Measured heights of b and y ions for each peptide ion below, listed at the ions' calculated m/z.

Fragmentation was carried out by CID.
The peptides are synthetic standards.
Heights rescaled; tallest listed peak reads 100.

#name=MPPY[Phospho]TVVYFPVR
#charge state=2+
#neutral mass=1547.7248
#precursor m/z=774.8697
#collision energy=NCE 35
质荷比	相对强度	归属
371.240	8	y3
518.309	14	y4
569.183	2	b4
660.823	51	y10²⁺
681.372	20	y5
709.349	100	y11²⁺
780.440	5	y6
868.367	9	b7
879.509	3	y7
980.556	4	y8
1031.431	6	b8
1178.499	4	b9
1223.586	2	y9
1320.639	24	y10
1417.692	1	y11
$$$$

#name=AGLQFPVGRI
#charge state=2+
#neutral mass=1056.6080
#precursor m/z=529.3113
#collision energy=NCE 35
质荷比	相对强度	归属
242.150	16	b3
271.176	3	y5²⁺
288.203	2	y2
345.224	18	y3
370.208	17	b4
408.740	11	y7²⁺
444.293	4	y4
463.764	45	b9²⁺
465.282	11	y8²⁺
493.793	2	y9²⁺
517.277	47	b5
541.346	100	y5
614.330	2	b6
688.414	55	y6
713.398	11	b7
770.420	2	b8
816.473	10	y7
926.521	1	b9
$$$$

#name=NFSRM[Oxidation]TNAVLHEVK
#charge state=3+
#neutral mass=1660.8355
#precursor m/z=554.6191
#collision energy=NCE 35
质荷比	相对强度	归属
246.181	13	y2
256.645	1	y4²⁺
262.119	6	b2
313.187	4	y5²⁺
362.721	5	y6²⁺
375.224	5	y3
398.240	6	y7²⁺
434.193	6	b7²⁺
455.261	5	y8²⁺
469.711	26	b8²⁺
505.252	8	b4
505.785	17	y9²⁺
512.283	23	y4
519.245	9	b9²⁺
575.787	3	b10²⁺
625.367	36	y5
644.317	8	b11²⁺
652.287	4	b5
657.353	6	y11²⁺
700.869	100	y12²⁺
708.838	61	b12²⁺
724.435	18	y6
753.335	4	b6
758.372	22	b13²⁺
774.404	12	y13²⁺
795.472	13	y7
867.378	4	b7
909.515	3	y8
938.415	6	b8
1010.563	14	y9
1037.483	4	b9
$$$$